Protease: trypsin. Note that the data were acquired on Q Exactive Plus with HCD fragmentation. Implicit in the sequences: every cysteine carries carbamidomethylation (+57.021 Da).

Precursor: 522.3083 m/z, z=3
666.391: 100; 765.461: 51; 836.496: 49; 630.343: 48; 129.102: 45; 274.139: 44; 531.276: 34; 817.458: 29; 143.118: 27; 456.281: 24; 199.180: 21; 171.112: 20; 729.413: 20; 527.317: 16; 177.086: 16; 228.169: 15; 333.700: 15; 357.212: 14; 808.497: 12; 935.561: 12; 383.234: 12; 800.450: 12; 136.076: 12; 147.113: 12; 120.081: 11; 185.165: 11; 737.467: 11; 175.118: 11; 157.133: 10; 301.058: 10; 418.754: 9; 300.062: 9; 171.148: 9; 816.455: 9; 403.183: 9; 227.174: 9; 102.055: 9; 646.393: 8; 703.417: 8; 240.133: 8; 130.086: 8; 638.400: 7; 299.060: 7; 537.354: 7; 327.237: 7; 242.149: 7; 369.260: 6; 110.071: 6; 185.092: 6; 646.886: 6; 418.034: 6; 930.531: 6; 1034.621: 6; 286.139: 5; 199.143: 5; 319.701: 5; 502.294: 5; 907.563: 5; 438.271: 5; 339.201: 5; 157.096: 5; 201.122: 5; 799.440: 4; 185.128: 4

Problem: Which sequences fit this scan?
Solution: VIRPAEVAVVKEPSA
Conf.: secure, 99%

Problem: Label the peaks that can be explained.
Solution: 177.086: y2 +SA; 274.139: y3 +P; 403.183: y4 +E; 531.276: y5 +K; 630.343: y6 +V; 729.413: y7 +V; 800.450: y8 +A; 369.260: b3 +VIR; 537.354: b5 +PA; 666.391: b6 +E; 333.700: b6^2+; 765.461: b7 +V; 383.234: b7^2+; 836.496: b8 +A; 418.754: b8^2+; 935.561: b9 +V; 646.393: b12^2+ +VKE; 185.165: a2; 638.400: a6; 737.467: a7; 808.497: a8; 143.118: int. VA-28; 157.096: int. PS-28; 171.112: int. VA; 171.148: int. VV-28; 185.092: int. PS; 199.143: int. VV; 228.169: int. VK; 327.237: int. VVK; 339.201: int. VKE-18; 357.212: int. VKE; 456.281: int. VVKE; 102.055: imm. E

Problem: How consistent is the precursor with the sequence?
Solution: Calc. m/z 522.3068, error +3.0 ppm.

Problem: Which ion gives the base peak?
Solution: For m/z 666.391, the assignment is b6: the first 6 residues (VIRPAE), charge 1+.